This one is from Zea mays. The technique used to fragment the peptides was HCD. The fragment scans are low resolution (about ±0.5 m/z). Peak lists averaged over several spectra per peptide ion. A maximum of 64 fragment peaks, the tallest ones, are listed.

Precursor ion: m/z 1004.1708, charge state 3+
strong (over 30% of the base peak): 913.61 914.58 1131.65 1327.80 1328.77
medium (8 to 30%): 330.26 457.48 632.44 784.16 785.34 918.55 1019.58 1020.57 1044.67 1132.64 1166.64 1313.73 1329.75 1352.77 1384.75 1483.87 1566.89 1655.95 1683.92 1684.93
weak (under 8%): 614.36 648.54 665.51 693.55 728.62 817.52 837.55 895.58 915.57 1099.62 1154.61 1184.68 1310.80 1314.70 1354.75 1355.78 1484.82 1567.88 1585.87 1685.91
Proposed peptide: TLDAFTTYRDEAVTVPVSMPAIYQGHK
Estimated probability: 0.90
Mods: none
Molecular formula: C135H208N34O42S
Monoisotopic mass: 3009.4906 Da
Matched intensity: 78%
Residues the ladder does not order: T1-D3, A4-D10, T14-V15, P16-V17, P20-I22, Y23-K27
Identified fragments: 330.26 is b3 | 457.48 is y8(2+) or b8(2+) | 614.36 is y5-18 | 632.44 is y5 | 728.62 is y6-17 | 784.16 is b14-18(2+) | 913.61 is y8 | 914.58 is y8 13C | 1044.67 is y9 | 1131.65 is y10 | 1132.64 is y10 13C | 1166.64 is b10-18 | 1184.68 is b10 | 1310.80 is y12-17 | 1313.73 is b11 | 1314.70 is b11 13C | 1327.80 is y12 | 1328.77 is y12 13C | 1384.75 is b12 | 1483.87 is b13 | 1484.82 is b13 13C | 1566.89 is b14-18 | 1655.95 is a15 | 1683.92 is b15 | 1684.93 is b15 13C